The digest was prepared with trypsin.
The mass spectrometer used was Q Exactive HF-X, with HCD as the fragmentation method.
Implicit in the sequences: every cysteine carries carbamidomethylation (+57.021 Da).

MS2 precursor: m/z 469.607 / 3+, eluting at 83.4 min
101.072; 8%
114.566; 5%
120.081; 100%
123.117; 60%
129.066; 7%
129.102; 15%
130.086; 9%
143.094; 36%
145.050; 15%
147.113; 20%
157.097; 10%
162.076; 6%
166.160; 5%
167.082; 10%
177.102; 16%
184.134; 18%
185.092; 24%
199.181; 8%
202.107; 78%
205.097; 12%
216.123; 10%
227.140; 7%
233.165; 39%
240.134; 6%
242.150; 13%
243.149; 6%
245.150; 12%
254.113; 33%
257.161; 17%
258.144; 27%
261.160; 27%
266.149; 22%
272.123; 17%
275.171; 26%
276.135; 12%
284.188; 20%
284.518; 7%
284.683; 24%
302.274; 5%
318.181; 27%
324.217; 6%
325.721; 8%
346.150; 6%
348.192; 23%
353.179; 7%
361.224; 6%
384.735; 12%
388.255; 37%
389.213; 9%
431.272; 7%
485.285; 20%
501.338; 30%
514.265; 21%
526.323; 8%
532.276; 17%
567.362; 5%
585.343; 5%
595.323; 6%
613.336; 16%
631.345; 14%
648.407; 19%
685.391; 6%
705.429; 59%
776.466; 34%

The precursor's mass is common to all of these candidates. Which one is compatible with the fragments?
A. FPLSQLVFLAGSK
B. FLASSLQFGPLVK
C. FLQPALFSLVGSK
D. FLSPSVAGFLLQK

Option D.

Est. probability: 99%
Explained peaks:
101.072: immonium Q
120.081: immonium F
129.066: int. AG
129.102: y1-H2O+
130.086: y1-NH3+
147.113: y1+
157.097: int. SP-CO
167.082: int. SP-H2O
177.102: int. GF-CO
185.092: int. SP
205.097: int. GF
233.165: a2+
242.150: int. LQ
243.149: b2-H2O+
254.113: int. SPS-H2O
257.161: y2-H2O+
258.144: y2-NH3+
261.160: b2+
272.123: int. SPS
275.171: y2+
276.135: int. AGF
318.181: int. GFL
348.192: b3+
388.255: y3+
501.338: y4+
514.265: b5-H2O+
532.276: b5+
613.336: b6-H2O+
631.345: b6+
648.407: y5+
705.429: y6+
776.466: y7+